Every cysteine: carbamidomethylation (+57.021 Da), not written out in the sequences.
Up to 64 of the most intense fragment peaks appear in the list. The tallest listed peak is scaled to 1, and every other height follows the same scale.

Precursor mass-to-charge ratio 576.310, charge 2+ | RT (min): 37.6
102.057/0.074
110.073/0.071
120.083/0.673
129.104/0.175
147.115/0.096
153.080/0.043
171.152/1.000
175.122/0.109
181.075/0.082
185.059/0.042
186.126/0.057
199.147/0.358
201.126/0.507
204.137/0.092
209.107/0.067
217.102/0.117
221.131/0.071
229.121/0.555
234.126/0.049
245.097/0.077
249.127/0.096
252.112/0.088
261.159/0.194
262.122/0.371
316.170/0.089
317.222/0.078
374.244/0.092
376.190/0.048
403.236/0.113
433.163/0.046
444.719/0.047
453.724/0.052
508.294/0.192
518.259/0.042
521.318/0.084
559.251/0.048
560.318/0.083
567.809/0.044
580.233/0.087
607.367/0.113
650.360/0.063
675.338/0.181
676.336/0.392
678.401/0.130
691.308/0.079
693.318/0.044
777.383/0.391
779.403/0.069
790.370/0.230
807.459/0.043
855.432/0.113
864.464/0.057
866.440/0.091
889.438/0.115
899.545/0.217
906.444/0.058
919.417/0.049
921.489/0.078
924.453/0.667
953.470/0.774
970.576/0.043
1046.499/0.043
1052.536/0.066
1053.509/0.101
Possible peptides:
  VVSSEEFINK (0.99)
Mods: none
Formula: C51H82N12O18
Calculated monoisotopic mass: 1150.5870 Da
Bonds covered: 9 of 9
Precursor neutral mass: 1150.605 Da
Stretches of unproven order: none
Peak labels:
102.057,E immonium
120.083,F immonium
129.104,y1-H2O
147.115,y1
171.152,a2
199.147,b2
261.159,y2
374.244,y3
433.163,internal SSEE
518.259,y9-NH3^2+
521.318,y4
650.360,y5
779.403,y6
866.440,y7
953.470,y8
1052.536,y9
Probably mixed in: VEFTTGDVER (2+, m/z 576.79): y1 175.122, b2 229.121, b3 376.190, y3 403.236, y6 676.336, y7 777.383, y8 924.453

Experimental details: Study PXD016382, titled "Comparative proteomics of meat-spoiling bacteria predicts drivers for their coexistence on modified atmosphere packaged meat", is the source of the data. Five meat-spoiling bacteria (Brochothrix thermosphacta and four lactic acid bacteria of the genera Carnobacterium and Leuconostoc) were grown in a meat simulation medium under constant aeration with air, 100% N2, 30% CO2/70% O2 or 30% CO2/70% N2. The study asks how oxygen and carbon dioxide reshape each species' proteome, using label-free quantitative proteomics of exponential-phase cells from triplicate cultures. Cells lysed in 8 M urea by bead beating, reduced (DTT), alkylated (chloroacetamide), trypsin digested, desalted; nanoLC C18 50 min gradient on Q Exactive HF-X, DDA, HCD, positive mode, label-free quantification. Experimental condition: material: bacterial cells; medium: meat simulation medium; time: exponential growth phase. Cleaved with trypsin. The mass spectrometer used was Q Exactive HF-X, with HCD as the fragmentation method.